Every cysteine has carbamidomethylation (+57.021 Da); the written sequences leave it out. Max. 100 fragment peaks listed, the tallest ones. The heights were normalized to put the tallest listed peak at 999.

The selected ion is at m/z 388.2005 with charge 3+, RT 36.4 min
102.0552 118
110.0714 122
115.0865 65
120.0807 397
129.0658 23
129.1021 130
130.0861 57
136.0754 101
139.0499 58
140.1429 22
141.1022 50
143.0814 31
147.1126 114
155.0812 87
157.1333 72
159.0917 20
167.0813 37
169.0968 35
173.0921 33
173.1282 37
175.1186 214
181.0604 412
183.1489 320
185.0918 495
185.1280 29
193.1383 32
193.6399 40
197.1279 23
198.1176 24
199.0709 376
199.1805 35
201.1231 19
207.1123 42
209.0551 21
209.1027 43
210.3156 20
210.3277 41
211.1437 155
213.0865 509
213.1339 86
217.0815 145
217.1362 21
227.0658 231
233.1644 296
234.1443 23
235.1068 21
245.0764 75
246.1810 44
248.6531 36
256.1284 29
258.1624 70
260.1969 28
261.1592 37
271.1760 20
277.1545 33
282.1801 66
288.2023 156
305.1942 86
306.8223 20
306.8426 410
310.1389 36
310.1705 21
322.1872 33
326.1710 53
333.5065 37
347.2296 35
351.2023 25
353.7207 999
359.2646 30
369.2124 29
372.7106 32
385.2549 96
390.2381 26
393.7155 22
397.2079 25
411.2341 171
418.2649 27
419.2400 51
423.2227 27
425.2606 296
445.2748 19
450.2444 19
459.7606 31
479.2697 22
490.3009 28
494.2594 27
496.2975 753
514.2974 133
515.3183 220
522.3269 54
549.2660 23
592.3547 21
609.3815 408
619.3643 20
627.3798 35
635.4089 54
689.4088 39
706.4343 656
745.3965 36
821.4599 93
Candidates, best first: {"EDPDPLAHIR": "confident, 99%"}
PTMs: none
Formula: C50H79N15O17
Explained intensity: 64%
Cleavages seen: 8 of 9
Protein match: Heterogeneous nuclear ribonucleoprotein A1-like (LOC116292888, A0A6P8HM69)
Protein positions: 424-433
Measured neutral mass: 1161.580 Da
Matched peaks:
  102.0552 a1
  110.0714 imm. H
  157.1333 int LA-CO
  175.1186 y1
  183.1489 int PL-CO
  185.0918 int DP-CO
  185.1280 int LA
  209.1027 int AH
  211.1437 int PL
  213.0865 int DP
  213.1339 y3^2
  217.0815 a2
  227.0658 b2-H2O
  245.0764 b2
  248.6531 y4^2
  271.1760 y2-NH3
  282.1801 int PLA
  288.2023 y2
  305.1942 y5^2
  306.8426 y8^3
  310.1389 int PDP
  322.1872 int LAH
  326.1710 int DPL
  353.7207 y6^2
  397.2079 int DPLA
  411.2341 y7^2
  419.2400 int PLAH
  423.2227 int PDPL
  425.2606 y3
  459.7606 y8^2
  479.2697 y4-NH3
  494.2594 int PDPLA
  496.2975 y4
  592.3547 y5-NH3
  609.3815 y5
  689.4088 y6-NH3
  706.4343 y6
  821.4599 y7

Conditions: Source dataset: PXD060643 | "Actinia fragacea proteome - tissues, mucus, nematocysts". The analysed material came from Actinia fragacea. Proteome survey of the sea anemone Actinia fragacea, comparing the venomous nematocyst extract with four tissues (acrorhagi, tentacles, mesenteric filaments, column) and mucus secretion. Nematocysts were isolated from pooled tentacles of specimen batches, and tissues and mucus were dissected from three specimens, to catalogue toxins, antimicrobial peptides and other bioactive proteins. The peptides come from proteins digested with trypsin. Mass spectrometer: Q Exactive HF.